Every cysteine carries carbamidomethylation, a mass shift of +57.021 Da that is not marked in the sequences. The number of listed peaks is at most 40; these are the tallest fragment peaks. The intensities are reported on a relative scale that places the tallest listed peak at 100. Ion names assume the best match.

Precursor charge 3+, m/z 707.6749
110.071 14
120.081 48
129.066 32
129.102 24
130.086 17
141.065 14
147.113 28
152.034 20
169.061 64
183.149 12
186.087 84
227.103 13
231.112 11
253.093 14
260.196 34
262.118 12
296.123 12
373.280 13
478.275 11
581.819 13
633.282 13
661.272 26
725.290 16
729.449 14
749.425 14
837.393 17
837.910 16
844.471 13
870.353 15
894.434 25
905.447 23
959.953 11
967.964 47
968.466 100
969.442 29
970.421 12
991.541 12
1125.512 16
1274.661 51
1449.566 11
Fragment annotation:
ion	m/z
y1 +K	147.11
y2 +L	260.20
y3 +I	373.28
y6 +NEL	729.45
y7 +D	844.47
y8 +F	991.54
y11 +PDA	1274.66
y15 2+	894.43
y16 2+ +F	967.96
b2 +GQ	186.09
y1-H2O	129.10
y1-NH3	130.09
b2-NH3	169.06
int(DH)	253.09
int(FN)	262.12
imm. H	110.07
imm. F	120.08
y16 2+ isotope	968.47
Hits:
  GQFNFDHPDAFDNELILK with an M+1 precursor	fairly confident, 90%
Modifications: none
Monoisotopic mass: 2119.0011 Da
Matched intensity: 63%
Measured neutral mass: 2120.003 Da (M+1 peak)
Order not shown by the fragments: G1-Q2, N4-H7, P8-A10, N13-L15

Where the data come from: The sample was sourced from Homo sapiens. The digesting enzyme was trypsin. The technique used to fragment the peptides was HCD.